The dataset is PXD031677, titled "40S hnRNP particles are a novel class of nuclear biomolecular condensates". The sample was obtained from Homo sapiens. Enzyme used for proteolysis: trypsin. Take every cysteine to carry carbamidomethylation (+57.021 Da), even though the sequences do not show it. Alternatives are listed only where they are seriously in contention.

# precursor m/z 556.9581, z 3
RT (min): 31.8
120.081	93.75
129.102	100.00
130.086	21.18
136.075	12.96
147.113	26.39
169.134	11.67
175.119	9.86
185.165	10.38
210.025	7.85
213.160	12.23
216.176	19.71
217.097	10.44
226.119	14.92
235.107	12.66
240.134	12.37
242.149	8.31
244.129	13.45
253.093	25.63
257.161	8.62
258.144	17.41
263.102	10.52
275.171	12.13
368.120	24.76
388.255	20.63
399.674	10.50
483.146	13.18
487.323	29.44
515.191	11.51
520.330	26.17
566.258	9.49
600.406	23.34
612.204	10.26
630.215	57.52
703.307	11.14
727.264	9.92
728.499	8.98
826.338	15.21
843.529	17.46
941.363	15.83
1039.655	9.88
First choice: FDDHDPVDKIVLQK
Reliability: 0.99
Could also be: none
Protein match: Heterogeneous nuclear ribonucleoproteins A2/B1 (HNRNPA2B1, P22626)
Species: Homo sapiens
Measured neutral mass: 1667.852 Da
Termini: one end was not made by the enzyme
Interpreted peaks: 147.113: y_1, 275.171: y_2, 388.255: y_3, 487.323: y_4, 600.406: y_5, 728.499: y_6, 843.529: y_7, 1039.655: y_9, 520.330: y_9^2, 263.102: b_2, 515.191: b_4, 630.215: b_5, 727.264: b_6, 826.338: b_7, 941.363: b_8, 129.102: y_1-H2O, 130.086: y_1-NH3, 257.161: y_2-H2O, 258.144: y_2-NH3, 612.204: b_5-H2O, 235.107: a_2, 185.165: internal IV-CO, 213.160: internal IV, 242.149: internal LQ, 244.129: internal DK, 253.093: internal DH, 368.120: internal DDH, 483.146: internal DDHD, 120.081: immonium F